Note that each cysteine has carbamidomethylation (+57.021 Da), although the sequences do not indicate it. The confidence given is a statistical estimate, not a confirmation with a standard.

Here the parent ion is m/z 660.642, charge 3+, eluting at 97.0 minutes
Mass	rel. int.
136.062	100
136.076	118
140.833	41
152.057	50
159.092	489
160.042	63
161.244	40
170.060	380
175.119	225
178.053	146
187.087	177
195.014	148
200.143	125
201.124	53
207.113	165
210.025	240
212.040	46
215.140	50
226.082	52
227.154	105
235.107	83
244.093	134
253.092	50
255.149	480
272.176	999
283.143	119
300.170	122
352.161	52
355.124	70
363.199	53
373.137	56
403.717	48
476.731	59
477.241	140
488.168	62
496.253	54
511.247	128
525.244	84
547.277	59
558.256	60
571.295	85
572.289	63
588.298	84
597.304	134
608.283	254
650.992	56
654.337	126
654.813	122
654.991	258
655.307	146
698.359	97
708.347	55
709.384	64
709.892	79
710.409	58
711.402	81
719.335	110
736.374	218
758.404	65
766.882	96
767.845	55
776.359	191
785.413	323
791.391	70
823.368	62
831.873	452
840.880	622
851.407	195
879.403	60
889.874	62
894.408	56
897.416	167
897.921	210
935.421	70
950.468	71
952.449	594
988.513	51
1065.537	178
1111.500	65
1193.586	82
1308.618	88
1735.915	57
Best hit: WIENEDQITDKMNTSR (very strong)
Mods: none; Intensity explained: 55%; Backbone bonds with an ion: 14 of 15; Protein: Peptide chain release factor 3 (prfC, Q99V72)
Identified fragments: immonium W = 159.092, y1 = 175.119, IT internal = 215.140, EN-H2O internal = 226.082, EN internal = 244.093, a2 = 272.176, b2 = 300.170, ENE-H2O internal = 355.124, y3 = 363.199, ENE internal = 373.137, y8^2+ = 476.731, y4 = 477.241, b4-H2O = 525.244, y10-H2O^2+ = 588.298, y10^2+ = 597.304, y5 = 608.283, y11^2+ = 654.813, y12^2+ = 719.335, y6 = 736.374, y13-NH3^2+ = 767.845, y13^2+ = 776.359, y14-H2O^2+ = 831.873, y14^2+ = 840.880, y7 = 851.407, b15-H2O^2+ = 894.408, y15^2+ = 897.416, y15^2+ iso1 = 897.921, y8-NH3 = 935.421, y8 = 952.449, y9 = 1065.537, b9-H2O = 1111.500, y10 = 1193.586, y11 = 1308.618

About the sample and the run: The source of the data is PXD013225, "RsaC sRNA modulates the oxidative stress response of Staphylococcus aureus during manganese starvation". The biological material was derived from Staphylococcus aureus. Cytoplasmic protein extracts from cells grown 6 h, trypsin digestion, label-free spectral count nanoLC-MS/MS (TripleTOF 5600 or Q Exactive), in triplicate. Experimental condition: material: cytoplasmic proteins; method: label-free nanoLC-MS/MS. The enzyme used for digestion was trypsin.